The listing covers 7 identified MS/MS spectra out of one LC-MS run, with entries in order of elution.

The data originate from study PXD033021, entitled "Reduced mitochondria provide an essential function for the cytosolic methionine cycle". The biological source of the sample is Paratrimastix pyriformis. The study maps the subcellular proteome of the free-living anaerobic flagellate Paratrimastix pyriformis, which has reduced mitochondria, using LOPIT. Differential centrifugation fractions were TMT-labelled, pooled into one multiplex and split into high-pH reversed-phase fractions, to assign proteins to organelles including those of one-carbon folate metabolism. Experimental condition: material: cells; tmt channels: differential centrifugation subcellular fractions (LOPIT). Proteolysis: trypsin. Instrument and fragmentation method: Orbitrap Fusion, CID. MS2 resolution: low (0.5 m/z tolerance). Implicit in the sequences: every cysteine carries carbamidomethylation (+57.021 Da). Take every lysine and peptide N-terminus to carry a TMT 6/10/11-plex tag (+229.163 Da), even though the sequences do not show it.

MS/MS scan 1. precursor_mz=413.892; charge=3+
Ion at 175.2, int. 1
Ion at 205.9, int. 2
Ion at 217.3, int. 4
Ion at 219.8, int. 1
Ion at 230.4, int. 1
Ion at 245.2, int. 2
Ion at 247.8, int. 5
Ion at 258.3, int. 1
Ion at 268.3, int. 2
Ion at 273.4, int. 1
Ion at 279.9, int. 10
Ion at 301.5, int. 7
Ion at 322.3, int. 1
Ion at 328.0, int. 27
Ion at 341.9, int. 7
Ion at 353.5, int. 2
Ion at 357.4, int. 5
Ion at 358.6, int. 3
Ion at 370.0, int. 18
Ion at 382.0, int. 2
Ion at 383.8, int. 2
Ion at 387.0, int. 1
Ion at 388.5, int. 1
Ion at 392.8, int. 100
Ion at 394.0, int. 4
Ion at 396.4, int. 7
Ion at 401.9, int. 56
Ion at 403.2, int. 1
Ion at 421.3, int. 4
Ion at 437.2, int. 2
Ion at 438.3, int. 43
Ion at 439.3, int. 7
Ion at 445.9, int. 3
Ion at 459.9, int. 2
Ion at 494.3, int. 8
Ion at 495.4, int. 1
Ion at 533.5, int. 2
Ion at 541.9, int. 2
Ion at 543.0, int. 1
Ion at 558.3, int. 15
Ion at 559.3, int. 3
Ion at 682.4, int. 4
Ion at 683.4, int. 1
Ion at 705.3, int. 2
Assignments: y4++ (279.9), b4++ (341.9), y6++ (401.9), y3 (421.3), b2 (438.3), b2 isotope (439.3), b7++ (533.5), y4 (558.3), y4 isotope (559.3), b4 (682.4), b4 isotope (683.4)
ID: AHPFHVM(+15.99)R
Match confidence: firm, 99%
Protein's organism: Paratrimastix pyriformis

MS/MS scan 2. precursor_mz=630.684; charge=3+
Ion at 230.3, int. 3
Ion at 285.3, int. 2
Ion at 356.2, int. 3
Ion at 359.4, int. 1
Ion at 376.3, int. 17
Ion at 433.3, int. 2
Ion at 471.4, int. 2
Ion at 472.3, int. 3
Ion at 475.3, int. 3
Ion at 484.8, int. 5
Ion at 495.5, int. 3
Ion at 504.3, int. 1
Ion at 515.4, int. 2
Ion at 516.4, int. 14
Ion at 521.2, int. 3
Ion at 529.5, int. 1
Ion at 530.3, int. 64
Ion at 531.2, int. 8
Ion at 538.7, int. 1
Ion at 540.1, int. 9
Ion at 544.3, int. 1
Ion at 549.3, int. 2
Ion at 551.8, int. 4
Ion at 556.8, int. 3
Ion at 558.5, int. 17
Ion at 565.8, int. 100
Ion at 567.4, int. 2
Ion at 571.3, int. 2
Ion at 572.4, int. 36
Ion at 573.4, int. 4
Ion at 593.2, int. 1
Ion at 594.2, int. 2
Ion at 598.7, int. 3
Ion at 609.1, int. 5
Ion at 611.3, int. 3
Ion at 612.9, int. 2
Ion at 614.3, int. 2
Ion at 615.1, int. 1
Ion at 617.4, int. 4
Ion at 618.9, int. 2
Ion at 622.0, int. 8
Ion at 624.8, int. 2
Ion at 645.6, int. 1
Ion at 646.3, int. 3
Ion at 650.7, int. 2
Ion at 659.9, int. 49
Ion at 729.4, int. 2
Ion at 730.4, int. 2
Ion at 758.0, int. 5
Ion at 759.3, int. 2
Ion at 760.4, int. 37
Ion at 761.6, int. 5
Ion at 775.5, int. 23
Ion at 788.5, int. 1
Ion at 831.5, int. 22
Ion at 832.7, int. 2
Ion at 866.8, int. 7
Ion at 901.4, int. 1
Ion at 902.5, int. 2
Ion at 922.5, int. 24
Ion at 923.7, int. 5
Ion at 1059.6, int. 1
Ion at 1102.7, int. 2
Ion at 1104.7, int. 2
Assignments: y1 (376.3), y2 (475.3), y7++ (484.8), b3 (515.4), b7++ (530.3), b8-H2O++ (556.8), y8++ (558.5), b8++ (565.8), y3 (572.4), y3 isotope (573.4), b4 (646.3), b10++ (659.9), b12++ (758.0), y5 (760.4), y5 isotope (761.6), b5 (775.5), y6 (831.5), y6 isotope (832.7), b6 (922.5), b7 (1059.6)
ID: TALMEFHAMGPVK
Match confidence: firm, 99%

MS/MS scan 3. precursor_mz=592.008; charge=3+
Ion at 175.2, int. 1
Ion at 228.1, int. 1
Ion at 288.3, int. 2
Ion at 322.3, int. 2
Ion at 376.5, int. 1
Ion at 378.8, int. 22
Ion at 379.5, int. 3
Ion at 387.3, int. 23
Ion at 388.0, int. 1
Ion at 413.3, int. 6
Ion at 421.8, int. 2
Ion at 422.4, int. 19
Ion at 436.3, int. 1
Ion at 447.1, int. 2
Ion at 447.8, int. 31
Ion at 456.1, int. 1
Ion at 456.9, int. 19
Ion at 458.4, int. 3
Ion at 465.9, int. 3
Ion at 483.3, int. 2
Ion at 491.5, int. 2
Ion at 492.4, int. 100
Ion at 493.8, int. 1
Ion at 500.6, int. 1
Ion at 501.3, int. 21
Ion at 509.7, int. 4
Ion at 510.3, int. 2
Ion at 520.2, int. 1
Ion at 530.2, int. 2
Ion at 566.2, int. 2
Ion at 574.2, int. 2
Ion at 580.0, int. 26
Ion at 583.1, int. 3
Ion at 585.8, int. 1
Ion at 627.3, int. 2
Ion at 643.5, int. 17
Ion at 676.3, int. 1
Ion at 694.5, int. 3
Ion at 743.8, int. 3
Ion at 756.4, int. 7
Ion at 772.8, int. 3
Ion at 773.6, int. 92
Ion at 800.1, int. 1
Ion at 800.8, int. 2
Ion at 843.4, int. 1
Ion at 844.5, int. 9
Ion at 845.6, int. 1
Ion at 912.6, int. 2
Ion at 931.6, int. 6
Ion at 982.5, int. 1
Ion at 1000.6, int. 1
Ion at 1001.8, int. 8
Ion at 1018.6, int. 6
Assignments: y3 (387.3), b7++ or y8++ (422.4), b8-H2O++ (456.9), y4 (458.4), b8++ (465.9), b9-H2O++ (492.4), y10++ (509.7), b4 (530.2), b5 (643.5), b13++ (694.5), y7 (773.6), y8 (844.5), y8 isotope (845.6), b8-H2O (912.6), y9 (931.6), b9 (1001.8), y10 (1018.6)
ID: TAGALISSAPSMAVIR
Match confidence: firm, 99%
Protein's organism: Paratrimastix pyriformis

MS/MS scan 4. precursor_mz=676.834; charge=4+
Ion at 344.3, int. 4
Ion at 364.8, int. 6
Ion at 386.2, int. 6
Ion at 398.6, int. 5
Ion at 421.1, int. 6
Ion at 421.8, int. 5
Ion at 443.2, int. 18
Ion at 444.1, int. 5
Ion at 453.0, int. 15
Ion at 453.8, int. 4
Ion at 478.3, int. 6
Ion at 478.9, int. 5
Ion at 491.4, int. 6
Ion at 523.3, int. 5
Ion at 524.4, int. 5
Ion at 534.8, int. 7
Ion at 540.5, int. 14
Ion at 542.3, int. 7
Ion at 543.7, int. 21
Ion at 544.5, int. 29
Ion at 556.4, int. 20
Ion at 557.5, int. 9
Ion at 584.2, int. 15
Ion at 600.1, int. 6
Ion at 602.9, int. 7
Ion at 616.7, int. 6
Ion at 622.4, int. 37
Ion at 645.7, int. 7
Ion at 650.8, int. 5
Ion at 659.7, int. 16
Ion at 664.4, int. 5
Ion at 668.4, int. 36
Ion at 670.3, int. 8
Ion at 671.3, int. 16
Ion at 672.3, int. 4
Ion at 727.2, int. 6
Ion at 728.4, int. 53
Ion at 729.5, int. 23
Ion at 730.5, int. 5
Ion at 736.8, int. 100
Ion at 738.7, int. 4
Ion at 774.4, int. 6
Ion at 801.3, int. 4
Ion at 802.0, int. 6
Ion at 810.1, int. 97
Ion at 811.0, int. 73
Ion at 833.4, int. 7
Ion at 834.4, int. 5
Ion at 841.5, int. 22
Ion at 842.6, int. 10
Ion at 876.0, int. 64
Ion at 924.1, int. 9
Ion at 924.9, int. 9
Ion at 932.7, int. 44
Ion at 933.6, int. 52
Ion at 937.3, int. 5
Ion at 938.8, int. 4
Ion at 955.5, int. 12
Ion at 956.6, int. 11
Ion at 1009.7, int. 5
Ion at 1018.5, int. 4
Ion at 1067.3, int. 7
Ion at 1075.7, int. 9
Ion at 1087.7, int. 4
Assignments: b1 (344.3), y4 (386.2), b2 (443.2), b2 isotope (444.1), y12+++ (453.0), y5 (523.3), y14+++ (540.5), b3 (556.4), b3 isotope (557.5), y15+++ (584.2), y17+++ (659.7), y6 (670.3), b4 (671.3), b4 isotope (672.3), b5 (728.4), b5 isotope (729.5), y13++ (736.8), y14++ (810.1), y7 (833.4), b6 (841.5), b6 isotope (842.6), y16++ (932.7), b7 (955.5)
ID: NVLDGLNMFDGTDHLYFHGGPR
Match confidence: firm, 99%
Protein's organism: Paratrimastix pyriformis

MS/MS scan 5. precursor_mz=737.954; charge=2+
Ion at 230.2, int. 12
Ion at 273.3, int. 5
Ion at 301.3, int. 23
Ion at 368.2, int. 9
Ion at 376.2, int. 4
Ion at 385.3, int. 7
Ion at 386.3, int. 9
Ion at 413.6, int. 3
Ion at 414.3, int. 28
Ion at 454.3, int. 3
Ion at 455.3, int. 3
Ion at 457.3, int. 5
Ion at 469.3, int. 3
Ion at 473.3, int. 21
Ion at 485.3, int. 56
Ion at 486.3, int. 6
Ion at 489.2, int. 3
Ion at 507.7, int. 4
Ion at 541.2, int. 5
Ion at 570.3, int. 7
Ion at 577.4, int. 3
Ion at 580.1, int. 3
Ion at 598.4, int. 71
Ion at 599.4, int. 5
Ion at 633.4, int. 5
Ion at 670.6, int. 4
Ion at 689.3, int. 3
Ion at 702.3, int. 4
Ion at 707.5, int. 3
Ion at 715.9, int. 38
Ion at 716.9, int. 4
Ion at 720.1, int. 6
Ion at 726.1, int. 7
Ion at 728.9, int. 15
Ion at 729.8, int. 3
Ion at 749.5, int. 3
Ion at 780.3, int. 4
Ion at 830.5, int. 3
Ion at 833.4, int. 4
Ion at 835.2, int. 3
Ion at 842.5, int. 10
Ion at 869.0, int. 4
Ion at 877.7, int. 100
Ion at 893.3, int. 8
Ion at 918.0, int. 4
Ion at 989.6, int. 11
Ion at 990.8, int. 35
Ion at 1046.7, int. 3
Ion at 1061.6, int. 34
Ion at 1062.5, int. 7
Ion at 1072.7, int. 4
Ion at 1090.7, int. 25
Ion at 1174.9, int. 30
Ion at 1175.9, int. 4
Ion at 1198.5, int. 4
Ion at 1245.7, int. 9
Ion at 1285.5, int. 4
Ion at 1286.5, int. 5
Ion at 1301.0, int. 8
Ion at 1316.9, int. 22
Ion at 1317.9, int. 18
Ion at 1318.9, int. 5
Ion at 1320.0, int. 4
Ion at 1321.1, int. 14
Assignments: a1 (273.3), b1 (301.3), y3-NH3 (368.2), y3 (385.3), a2 (386.3), b2 (414.3), a3 (457.3), y4-NH3 (469.3), b3 (485.3), y4 (486.3), b4 (598.4), b4 isotope (599.4), y5 (633.4), parent-H2O++ (728.9), b6 (842.5), y7 (877.7), b7 (989.6), y8 (990.8), y9 (1061.6), y9 isotope (1062.5), b8-H2O (1072.7), b8 (1090.7), y10 (1174.9), y10 isotope (1175.9), b10 (1301.0)
ID: ALALPFFTPLR
Match confidence: firm, 99%
Protein's organism: Paratrimastix pyriformis

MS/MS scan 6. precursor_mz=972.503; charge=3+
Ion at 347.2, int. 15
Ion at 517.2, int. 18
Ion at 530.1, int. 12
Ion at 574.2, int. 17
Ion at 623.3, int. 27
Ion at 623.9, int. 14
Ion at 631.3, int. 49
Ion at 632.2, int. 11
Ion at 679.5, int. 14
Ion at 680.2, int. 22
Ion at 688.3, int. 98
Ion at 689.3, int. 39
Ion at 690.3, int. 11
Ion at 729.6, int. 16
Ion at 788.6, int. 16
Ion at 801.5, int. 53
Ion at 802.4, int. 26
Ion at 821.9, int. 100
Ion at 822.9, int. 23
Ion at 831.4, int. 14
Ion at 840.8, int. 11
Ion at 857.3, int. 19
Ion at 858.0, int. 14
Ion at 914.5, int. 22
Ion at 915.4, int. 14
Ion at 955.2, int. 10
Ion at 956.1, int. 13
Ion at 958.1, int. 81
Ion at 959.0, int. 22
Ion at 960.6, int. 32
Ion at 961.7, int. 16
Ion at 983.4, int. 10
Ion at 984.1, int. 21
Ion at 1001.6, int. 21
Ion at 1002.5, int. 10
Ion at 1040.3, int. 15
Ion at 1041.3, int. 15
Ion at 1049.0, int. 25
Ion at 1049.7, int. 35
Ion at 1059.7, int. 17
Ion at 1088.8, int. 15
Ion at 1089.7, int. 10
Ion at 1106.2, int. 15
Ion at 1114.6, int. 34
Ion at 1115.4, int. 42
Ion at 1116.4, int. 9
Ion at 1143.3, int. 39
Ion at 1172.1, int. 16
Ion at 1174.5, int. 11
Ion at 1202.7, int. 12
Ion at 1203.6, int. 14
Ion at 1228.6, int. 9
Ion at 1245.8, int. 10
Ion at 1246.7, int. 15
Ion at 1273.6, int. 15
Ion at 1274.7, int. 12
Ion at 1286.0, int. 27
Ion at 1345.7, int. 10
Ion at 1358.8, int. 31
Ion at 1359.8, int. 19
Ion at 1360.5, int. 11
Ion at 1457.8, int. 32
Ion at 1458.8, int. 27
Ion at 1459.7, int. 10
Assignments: y3 (347.2), y5 (517.2), y6 (574.2), y7 (631.3), y7 isotope (632.2), y8 (688.3), y8 isotope (689.3), y9 (801.5), y9 isotope (802.4), b14++ (821.9), b6 (831.4), y10 or b16++ (914.5), b17++ (958.1), b7 (960.6), b7 isotope (961.7), y11 or b18++ (1001.6), b8 (1059.7), y12 (1088.8), y12 isotope (1089.7), b20++ (1114.6), b21++ (1143.3), b9 (1174.5), y13 (1202.7), b24++ or b10-NH3 (1228.6), b10 (1245.8), y14 (1273.6), y14 isotope (1274.7), b11 (1358.8), b11 isotope (1359.8), b12 (1457.8)
ID: GDSTQLEVDAIVNAANSSLLGGGGIDGR
Match confidence: firm, 99%
Protein's organism: Paratrimastix pyriformis

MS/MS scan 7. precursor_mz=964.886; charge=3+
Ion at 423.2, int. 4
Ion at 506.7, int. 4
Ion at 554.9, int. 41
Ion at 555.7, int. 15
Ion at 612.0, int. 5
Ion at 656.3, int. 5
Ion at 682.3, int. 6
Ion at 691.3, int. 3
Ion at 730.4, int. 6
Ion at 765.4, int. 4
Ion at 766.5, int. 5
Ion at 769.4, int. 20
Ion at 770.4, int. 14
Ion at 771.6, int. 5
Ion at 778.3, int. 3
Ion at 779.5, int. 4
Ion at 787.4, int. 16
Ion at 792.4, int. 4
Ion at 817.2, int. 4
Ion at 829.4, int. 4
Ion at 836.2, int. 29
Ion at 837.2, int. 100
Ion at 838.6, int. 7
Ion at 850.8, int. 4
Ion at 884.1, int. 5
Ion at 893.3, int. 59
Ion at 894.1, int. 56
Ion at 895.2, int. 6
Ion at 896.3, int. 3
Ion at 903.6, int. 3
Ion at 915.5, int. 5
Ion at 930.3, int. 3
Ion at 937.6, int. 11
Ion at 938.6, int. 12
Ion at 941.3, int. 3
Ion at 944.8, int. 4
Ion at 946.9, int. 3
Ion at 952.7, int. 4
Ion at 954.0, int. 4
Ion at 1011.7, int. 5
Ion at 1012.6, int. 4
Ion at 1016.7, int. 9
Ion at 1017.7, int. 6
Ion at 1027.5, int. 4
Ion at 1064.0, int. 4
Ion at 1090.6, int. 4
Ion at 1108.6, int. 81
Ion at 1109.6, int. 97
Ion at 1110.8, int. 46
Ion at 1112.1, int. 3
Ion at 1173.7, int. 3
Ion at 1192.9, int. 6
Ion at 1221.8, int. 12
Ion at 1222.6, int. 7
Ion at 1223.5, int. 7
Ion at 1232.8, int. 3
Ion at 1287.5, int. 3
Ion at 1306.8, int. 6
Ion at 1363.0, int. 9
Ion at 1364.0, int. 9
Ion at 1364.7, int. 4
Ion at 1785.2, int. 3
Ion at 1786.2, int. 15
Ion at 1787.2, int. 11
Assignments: y11++ (554.9), b5 (769.4), b14++ (787.4), a6 (838.6), b16-H2O++ (884.1), b16++ (893.3), y19++ (930.3), b7 (937.6), y10 (1011.7), b8-H2O (1016.7), b8-H2O isotope (1017.7), y11-H2O (1090.6), y11 (1108.6), b10 (1192.9), y12 (1221.8), b12 (1363.0), b12 isotope (1364.0), b16 (1785.2)
ID: ALELLPAPSALGPLVLPPPGSSPDAQR
Match confidence: good, 90%
Protein's organism: Paratrimastix pyriformis